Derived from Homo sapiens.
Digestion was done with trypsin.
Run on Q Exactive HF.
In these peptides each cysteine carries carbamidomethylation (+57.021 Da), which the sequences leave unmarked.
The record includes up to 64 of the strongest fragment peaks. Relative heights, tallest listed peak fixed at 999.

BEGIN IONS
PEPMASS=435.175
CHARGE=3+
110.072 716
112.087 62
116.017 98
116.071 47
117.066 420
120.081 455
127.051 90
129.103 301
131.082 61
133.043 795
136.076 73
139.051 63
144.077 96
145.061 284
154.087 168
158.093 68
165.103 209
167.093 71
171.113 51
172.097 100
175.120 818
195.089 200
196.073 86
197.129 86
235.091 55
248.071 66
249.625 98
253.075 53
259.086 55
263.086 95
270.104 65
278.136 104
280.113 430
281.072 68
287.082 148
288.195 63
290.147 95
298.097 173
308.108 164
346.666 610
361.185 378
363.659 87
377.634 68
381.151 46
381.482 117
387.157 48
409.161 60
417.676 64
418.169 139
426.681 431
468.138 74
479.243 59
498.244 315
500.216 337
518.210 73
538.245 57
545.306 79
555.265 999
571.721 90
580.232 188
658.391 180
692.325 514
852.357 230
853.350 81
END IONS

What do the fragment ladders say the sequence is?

Neutral precursor mass: 1302.503 Da, from m/z 435.175 at charge 3+.

Series: y; read from: C-terminus; start: water plus a proton (19.018):
y1 175.120: +156.102 = R
y2 290.147: +115.027 = D
y3 361.185: +71.038 = A
y4 498.244: +137.059 = H
y5 555.265: +57.021 = G
y6 692.325: +137.060 = H
y7 852.357: +160.032 = C(+57.02)
From the final y ion to the whole peptide (MH+): 451.15 = an unresolved gap

The steps fix <451.15>CHGHADR, where a mass stands for residues that they leave open.

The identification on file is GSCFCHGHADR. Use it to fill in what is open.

The gap of 451.15 is GSC(+57.02)F, calculated 451.153.
The whole peptide comes to 1302.498 Da, against 1302.503 measured.

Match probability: 99%
Peak annotations: 110.072 (imm(H)), 112.087 (imm(R-NH3)), 117.066 (a2), 120.081 (imm(F)), 127.051 (b2-H2O), 133.043 (imm(C(cam))), 145.061 (b2), 158.093 (y1-NH3), 167.093 (int HG-CO), 175.120 (y1), 195.089 (int HG), 248.071 (int SC), 249.625 (y4 2+), 270.104 (int CH-CO), 278.136 (y5 2+), 280.113 (int CF-CO), 287.082 (b3-H2O), 290.147 (y2), 298.097 (int CH), 308.108 (int CF), 346.666 (y6 2+), 361.185 (y3), 381.151 (int GHAD), 387.157 (y9 3+), 417.676 (y7-H2O 2+), 418.169 (y7-NH3 2+), 426.681 (y7 2+), 468.138 (int CFC), 498.244 (y4), 500.216 (y8 2+), 555.265 (y5), 571.721 (y9-NH3 2+), 580.232 (y9 2+), 692.325 (y6), 852.357 (y7)